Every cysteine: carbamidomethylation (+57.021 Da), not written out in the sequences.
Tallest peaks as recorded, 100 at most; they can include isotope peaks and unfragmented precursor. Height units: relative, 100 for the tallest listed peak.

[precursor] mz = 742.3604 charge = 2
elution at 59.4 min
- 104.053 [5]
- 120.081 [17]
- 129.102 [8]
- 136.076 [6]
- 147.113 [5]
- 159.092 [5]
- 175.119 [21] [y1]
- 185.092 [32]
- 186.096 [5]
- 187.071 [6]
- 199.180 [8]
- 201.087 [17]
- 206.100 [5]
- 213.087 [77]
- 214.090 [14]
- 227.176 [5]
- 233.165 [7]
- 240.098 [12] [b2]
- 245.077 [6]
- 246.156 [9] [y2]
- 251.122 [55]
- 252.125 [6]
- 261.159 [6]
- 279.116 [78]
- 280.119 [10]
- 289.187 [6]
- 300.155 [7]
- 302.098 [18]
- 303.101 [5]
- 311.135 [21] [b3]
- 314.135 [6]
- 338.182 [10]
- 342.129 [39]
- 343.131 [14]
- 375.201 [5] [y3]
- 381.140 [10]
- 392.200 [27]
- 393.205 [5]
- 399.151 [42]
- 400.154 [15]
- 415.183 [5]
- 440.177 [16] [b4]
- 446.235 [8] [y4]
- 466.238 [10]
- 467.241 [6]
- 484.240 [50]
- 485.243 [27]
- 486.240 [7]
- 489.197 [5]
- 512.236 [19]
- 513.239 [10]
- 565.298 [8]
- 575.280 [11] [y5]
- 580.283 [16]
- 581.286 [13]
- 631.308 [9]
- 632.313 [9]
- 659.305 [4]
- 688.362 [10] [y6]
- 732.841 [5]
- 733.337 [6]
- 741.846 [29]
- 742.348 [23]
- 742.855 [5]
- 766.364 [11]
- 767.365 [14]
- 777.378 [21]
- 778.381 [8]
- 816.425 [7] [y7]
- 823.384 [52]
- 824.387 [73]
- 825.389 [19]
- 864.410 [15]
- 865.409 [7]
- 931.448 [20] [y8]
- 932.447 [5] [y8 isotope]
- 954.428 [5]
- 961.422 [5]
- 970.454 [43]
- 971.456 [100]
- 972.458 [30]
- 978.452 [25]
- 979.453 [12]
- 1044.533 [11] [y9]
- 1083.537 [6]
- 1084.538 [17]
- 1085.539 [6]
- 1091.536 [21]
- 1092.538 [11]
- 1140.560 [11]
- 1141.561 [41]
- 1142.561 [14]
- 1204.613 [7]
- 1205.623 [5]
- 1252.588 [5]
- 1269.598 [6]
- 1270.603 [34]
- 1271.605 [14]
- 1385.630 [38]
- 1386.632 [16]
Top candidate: [-17.0265]-QQAELDQLEAEAR (very likely, 90%)
Molecular formula: C61H98N18O25 | Theoretical neutral mass: 1482.6951 Da | Bond coverage: 11 of 12 | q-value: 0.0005 | Source protein: Uncharacterized protein (PSYICH_LOCUS8518, A0A9P0GG61)

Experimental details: The biological material was derived from Psylliodes chrysocephalus. Recorded for this sample: material: whole body, adult females (pool of 4). The protein sample was treated with trypsin for digestion. These are HCD spectra acquired on Q Exactive.